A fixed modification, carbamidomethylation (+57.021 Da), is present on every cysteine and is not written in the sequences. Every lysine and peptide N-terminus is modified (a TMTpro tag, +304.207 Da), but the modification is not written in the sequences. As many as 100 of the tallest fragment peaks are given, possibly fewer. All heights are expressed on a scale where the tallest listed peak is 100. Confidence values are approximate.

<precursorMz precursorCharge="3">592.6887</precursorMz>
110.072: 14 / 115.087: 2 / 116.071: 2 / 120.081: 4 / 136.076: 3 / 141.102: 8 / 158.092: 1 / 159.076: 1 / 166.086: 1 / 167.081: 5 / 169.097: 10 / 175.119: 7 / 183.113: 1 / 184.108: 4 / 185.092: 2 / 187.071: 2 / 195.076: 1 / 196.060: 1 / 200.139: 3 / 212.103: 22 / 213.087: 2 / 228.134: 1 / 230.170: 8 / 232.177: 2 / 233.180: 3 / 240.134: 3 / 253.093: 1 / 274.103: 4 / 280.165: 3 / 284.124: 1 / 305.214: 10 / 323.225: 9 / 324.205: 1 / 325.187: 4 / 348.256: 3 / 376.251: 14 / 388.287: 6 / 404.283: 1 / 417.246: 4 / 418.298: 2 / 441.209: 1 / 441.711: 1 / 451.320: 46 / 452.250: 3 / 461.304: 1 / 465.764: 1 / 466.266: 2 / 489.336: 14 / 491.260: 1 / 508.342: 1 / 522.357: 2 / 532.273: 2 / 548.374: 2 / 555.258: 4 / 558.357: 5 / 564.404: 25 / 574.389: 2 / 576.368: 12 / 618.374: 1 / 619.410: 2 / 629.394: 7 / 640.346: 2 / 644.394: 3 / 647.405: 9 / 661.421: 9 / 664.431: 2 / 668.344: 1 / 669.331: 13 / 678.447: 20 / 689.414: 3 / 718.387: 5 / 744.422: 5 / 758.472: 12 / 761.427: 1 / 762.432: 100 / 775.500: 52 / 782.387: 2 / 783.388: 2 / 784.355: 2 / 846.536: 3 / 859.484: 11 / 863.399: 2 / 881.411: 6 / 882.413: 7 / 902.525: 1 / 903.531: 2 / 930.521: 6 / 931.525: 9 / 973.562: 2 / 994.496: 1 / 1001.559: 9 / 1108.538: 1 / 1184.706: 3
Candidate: ALSADPAAPNLK (near certain, 99%)
Mods: only the fixed ones
Chemical formula: C67[13C]14H136N16[15N]4O23
Precursor error: +0.2 ppm
Share of listed intensity explained: 73%
Bonds covered: 11 of 11
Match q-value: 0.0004
Source protein: Talin-1 isoform X1 (TLN1, A0A9F2WIY9)
Protein positions: 1337-1348
Assignments: 762.432 b5 | 775.500 y4 | 451.320 y1 | 564.404 y2 | 212.103 int(PN) | 678.447 y3 | 376.251 b1 | 489.336 b2 | 758.472 y4-17 | 576.368 b3 | 859.484 b6 | 305.214 tag ion | 169.097 int(PA) | 1001.559 b8 | 647.405 b4 | 661.421 y3-17 | 141.102 int(PA-28) | 629.394 b4-18 | 930.521 b7 | 744.422 b5-18 | 558.357 b3-18 | 274.103 int(SAD) | 325.187 int(PNL) | 184.108 int(PN-28) | 240.134 int(PAA) | 200.139 int(NL-28) | 348.256 a1 | 846.536 y5 | 185.092 int(DP-28) | 213.087 int(DP) | 187.071 int(AD) | 973.562 a8 | 619.410 a4 | 548.374 a3 | 284.124 int(ADP) | 902.525 a7 | 228.134 int(NL) | 159.076 int(SA)

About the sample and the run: Organism(s): Python bivittatus. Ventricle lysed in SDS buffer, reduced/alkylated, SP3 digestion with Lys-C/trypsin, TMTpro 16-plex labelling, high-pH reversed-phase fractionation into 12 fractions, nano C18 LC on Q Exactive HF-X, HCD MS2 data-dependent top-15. Enzyme used for proteolysis: trypsin. Mass spectrometer used: Q Exactive HF-X. Fragments with a clear isotope pattern were recalculated as singly charged ions.